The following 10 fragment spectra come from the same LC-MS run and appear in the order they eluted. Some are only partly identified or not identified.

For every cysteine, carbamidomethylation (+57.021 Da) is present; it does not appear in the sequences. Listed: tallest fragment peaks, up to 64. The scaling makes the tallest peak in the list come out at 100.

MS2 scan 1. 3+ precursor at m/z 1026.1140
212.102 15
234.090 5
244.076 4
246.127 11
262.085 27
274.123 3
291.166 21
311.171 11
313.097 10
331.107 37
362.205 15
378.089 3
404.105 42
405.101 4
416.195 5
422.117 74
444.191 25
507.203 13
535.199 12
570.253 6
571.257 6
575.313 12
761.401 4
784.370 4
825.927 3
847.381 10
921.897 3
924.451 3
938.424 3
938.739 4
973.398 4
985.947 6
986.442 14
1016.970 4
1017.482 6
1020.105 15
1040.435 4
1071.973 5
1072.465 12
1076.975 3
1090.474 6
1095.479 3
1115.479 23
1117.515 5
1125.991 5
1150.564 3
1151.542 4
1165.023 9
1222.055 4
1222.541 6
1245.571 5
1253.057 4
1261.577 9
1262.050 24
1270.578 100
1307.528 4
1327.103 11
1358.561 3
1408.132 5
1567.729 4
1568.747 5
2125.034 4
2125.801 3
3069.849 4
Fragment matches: 212.102 = PN internal, 234.090 = a(2), 244.076 = b(2)-H2O, 246.127 = CL-CO internal, 262.085 = b(2), 274.123 = CL internal, 291.166 = y(3), 311.171 = PNV internal, 362.205 = y(4), 404.105 = b(3)-H2O, 422.117 = b(3), 507.203 = a(4), 535.199 = b(4), 570.253 = PNVSGD internal, 571.257 = PNVSGD internal isotope, 575.313 = y(6), 761.401 = y(7), 784.370 = y(13)++, 921.897 = y(15)++, 924.451 = y(8), 938.424 = y(24)+++, 985.947 = y(16)++, 986.442 = y(16)++ isotope, 1071.973 = y(18)++, 1115.479 = y(19)++, 1150.564 = y(10), 1165.023 = y(20)++, 1222.055 = y(21)++, 1261.577 = y(22)-H2O++, 1262.050 = y(22)-NH3++, 1270.578 = y(22)++, 1307.528 = b(21)++, 1327.103 = y(23)++, 1567.729 = y(13)
ID: CTCLPNVSGDKCDTCRPEYWNVASGK at M+2
Reliability: confident

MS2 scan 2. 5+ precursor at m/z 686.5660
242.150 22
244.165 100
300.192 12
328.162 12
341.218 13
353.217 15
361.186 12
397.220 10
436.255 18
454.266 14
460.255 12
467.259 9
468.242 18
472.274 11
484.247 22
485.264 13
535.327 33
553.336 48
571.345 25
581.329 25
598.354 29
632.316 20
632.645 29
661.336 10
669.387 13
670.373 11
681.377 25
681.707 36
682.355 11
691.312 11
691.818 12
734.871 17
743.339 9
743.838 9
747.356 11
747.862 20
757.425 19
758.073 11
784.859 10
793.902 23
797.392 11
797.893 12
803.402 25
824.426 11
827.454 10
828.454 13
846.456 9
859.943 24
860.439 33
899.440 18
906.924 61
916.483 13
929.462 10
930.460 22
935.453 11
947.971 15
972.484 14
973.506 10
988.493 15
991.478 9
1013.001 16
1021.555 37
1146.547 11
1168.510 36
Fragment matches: 681.377 = y(18)+++, 681.707 = y(18)+++ isotope, 734.871 = y(13)++, 757.425 = b(8), 803.402 = y(14)++, 824.426 = y(23)+++, 827.454 = y(7), 828.454 = b(9), 846.456 = b(18)-NH3++, 859.943 = y(15)++, 860.439 = y(15)++ isotope, 916.483 = y(16)++, 1021.555 = y(18)++
ID: KSLQASAAAQAETGAPLIIHPGRDESAPEEIIR at M+2
Reliability: fairly confident

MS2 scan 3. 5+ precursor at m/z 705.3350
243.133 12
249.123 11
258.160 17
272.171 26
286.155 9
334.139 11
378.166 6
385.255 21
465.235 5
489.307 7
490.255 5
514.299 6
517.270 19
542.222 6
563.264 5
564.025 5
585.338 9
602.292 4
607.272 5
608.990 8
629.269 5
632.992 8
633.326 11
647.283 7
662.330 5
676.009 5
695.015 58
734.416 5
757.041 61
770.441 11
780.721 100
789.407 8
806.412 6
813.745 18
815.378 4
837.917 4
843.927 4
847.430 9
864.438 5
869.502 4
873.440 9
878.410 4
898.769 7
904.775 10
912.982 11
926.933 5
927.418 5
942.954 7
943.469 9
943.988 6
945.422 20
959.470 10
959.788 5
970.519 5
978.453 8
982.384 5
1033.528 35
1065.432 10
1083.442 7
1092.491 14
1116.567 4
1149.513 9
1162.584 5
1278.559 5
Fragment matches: 249.123 = TF internal, 258.160 = a(2), 286.155 = b(2), 378.166 = ETF internal, 385.255 = y(3), 514.299 = y(4), 585.338 = y(5), 629.269 = b(5)-H2O, 632.992 = y(16)+++, 633.326 = y(16)+++ isotope, 647.283 = b(5), 676.009 = y(17)+++, 695.015 = y(18)+++, 757.041 = y(19)+++, 780.721 = y(20)+++, 806.412 = y(14)++, 813.745 = y(21)+++, 847.430 = y(22)+++, 904.775 = y(24)+++, 1065.432 = b(9)-H2O, 1083.442 = b(9), 1116.567 = y(10)
ID: WVETMYGDTVAWGEERPNQRPGETFAEPLR at M+1
Reliability: fairly confident
Alternative assignments: WVETMYGDTVAWGEERPN(deam)QRPGETFAEPLR - doubtful
The 1 Da shift has two readings: isotope or deamidation.

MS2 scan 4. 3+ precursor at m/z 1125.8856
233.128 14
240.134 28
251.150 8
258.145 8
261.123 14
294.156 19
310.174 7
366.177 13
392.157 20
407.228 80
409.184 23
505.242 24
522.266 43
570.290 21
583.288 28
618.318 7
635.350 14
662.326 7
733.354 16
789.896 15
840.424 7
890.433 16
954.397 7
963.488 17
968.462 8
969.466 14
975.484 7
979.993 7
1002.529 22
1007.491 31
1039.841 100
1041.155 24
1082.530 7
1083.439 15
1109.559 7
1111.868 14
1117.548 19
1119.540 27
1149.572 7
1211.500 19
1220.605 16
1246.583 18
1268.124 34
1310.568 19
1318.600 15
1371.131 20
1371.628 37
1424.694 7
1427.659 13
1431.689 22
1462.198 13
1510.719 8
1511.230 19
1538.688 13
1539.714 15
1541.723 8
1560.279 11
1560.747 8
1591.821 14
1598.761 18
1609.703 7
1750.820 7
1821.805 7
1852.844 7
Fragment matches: 240.134 = b(2)-H2O, 258.145 = b(2), 310.174 = y(2), 407.228 = y(3), 570.290 = y(4), 583.288 = PPPYQ internal, 733.354 = y(5), 789.896 = y(13)++, 840.424 = b(7), 890.433 = b(16)-NH3++, 1002.529 = y(8), 1007.491 = y(26)+++, 1039.841 = y(27)+++, 1082.530 = y(28)+++, 1117.548 = y(9), 1119.540 = prec-H2O+++, 1246.583 = y(10), 1268.124 = y(22)++, 1431.689 = y(12), 1462.198 = y(25)++, 1510.719 = y(26)++, 1511.230 = y(26)++ isotope, 1560.747 = y(13)-H2O, 1750.820 = y(15)
ID: EKPPPYQPPSVWAFGDFGKEDGLVYYPYK at M+1
Reliability: confident

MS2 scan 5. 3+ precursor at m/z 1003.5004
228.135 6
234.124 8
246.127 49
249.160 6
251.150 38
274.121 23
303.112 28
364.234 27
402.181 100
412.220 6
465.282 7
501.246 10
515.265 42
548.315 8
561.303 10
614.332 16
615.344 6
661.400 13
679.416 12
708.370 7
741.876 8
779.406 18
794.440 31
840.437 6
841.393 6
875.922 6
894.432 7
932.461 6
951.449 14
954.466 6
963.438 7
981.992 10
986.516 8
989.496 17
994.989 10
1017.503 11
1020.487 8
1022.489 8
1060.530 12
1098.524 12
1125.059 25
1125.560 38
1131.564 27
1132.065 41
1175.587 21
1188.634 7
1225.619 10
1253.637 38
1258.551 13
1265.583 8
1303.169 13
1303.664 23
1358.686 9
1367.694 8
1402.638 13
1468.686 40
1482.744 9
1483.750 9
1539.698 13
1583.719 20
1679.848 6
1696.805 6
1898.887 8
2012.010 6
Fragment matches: 246.127 = a(2), 274.121 = b(2), 402.181 = b(3), 501.246 = b(4), 963.438 = y(16)++, 1022.489 = y(9), 1125.059 = y(19)++, 1125.560 = y(19)++ isotope, 1175.587 = y(20)++, 1253.637 = y(22)++, 1265.583 = y(11), 1303.169 = y(23)++, 1303.664 = y(23)++ isotope, 1358.686 = y(24)-NH3++, 1402.638 = y(12), 1539.698 = y(13)
ID: CIQVGVTPIISWIHHQDEAFATEQAR at M+2
Reliability: fairly confident

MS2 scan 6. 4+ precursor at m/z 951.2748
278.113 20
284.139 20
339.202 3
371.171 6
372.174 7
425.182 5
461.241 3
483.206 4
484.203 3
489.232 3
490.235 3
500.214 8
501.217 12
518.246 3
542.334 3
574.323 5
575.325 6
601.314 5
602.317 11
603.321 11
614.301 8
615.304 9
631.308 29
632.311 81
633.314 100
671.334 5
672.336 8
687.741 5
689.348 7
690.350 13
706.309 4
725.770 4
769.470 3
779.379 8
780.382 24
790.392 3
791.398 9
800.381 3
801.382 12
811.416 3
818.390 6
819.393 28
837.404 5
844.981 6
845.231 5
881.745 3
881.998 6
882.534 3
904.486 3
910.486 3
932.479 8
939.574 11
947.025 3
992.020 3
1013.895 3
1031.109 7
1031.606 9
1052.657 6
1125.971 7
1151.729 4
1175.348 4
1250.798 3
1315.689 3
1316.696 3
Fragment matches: 278.113 = b(2), 425.182 = b(3), 542.334 = y(5), 671.334 = b(11)++, 687.741 = y(19)+++, 769.470 = y(7), 939.574 = y(9), 1031.109 = y(19)++, 1031.606 = y(19)++ isotope, 1052.657 = y(10), 1125.971 = y(31)+++, 1151.729 = y(11), 1250.798 = y(12)
ID: YNFPLQVIDHNLGDIPEKEDVLVVLGLARPLQGK at M+2
Reliability: fairly confident

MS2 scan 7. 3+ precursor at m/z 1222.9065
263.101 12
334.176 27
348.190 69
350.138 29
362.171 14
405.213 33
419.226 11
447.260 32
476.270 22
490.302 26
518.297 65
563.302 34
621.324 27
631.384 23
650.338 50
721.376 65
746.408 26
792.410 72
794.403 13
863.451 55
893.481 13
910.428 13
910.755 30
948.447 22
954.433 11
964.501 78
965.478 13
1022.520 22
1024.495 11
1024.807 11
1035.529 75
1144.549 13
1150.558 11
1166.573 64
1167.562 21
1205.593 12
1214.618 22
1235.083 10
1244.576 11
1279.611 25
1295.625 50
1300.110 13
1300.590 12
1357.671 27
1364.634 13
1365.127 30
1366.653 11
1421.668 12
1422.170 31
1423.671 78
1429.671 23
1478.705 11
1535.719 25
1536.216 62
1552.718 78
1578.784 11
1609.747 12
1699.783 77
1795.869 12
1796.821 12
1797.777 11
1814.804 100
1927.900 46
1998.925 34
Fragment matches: 350.138 = y(3), 954.433 = b(9)-H2O, 1235.083 = b(23)-NH3++, 1300.590 = b(24)++, 1365.127 = b(25)++, 1421.668 = b(26)++, 1422.170 = b(26)++ isotope, 1535.719 = b(28)++, 1536.216 = b(28)++ isotope
ID: ITEEEADAILAGHEDTVKGEVDYNELIDFVMAE at M+1
Reliability: tentative

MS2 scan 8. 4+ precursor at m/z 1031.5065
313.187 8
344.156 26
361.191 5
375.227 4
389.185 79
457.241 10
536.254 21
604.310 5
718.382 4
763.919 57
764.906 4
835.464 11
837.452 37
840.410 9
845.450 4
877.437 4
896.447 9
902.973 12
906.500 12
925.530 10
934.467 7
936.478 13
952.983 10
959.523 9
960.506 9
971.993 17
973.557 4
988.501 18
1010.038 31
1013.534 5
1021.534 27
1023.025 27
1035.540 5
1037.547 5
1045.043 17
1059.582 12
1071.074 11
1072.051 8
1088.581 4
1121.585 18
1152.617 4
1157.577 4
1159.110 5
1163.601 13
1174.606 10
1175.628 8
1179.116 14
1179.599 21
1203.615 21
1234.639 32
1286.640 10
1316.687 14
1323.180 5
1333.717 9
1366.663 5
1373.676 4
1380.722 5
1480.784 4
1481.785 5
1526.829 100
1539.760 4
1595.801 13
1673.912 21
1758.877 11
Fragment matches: 344.156 = b(3), 457.241 = b(4), 604.310 = b(5), 835.464 = y(7), 906.500 = y(8), 936.478 = y(16)++, 960.506 = b(8), 971.993 = y(17)++, 1021.534 = y(18)++, 1035.540 = y(9), 1059.582 = b(9), 1071.074 = y(19)++, 1121.585 = y(20)++, 1157.577 = b(10)-NH3, 1163.601 = y(10), 1174.606 = b(10), 1179.116 = y(21)++, 1234.639 = y(11), 1286.640 = y(23)++, 1316.687 = y(12)-NH3, 1333.717 = y(12), 1366.663 = y(24)++, 1373.676 = b(12)-NH3, 1480.784 = y(13), 1481.785 = y(13) isotope, 1595.801 = y(14), 1758.877 = y(15)
ID: SQQIFLKDVDSECSQDTVVALYDFVAQEAGELNFKK at M+1
Reliability: confident

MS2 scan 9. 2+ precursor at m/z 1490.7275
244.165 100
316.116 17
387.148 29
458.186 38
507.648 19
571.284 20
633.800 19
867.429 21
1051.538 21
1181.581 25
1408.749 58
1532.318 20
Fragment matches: 244.165 = y(2), 316.116 = b(3), 387.148 = b(4), 458.186 = b(5), 867.429 = y(7), 1181.581 = y(10)
ID: ADEAAISEGLN(deam)EQEILIQSVYETMVPK at M+2
Reliability: tentative
Alternative assignments: ADEAAISEGLNEQ(deam)EILIQSVYETMVPK at M+2 - doubtful; ADEAAISEGLNEQEILIQSVYETMVPK at M+3 - doubtful
The 1 Da shift has two readings: isotope or deamidation.

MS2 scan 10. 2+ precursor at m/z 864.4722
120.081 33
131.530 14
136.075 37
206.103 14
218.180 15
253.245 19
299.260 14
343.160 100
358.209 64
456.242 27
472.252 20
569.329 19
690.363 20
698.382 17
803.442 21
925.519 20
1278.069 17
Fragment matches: 120.081 = imm(F), 343.160 = b(3), 358.209 = y(3), 456.242 = b(4), 472.252 = y(4), 569.329 = b(5), 690.363 = y(6), 698.382 = b(6), 803.442 = y(7)
ID: (carb)-ALDLIENLLAFNPNK
Reliability: fairly confident

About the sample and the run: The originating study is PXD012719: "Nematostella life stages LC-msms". Sampled organism(s): Nematostella vectensis. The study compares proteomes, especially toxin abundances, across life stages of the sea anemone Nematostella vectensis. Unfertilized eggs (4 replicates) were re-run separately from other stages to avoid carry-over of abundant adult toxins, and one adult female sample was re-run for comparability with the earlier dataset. The proteins were cleaved with trypsin. Fragmentation: HCD; instrument: Q Exactive.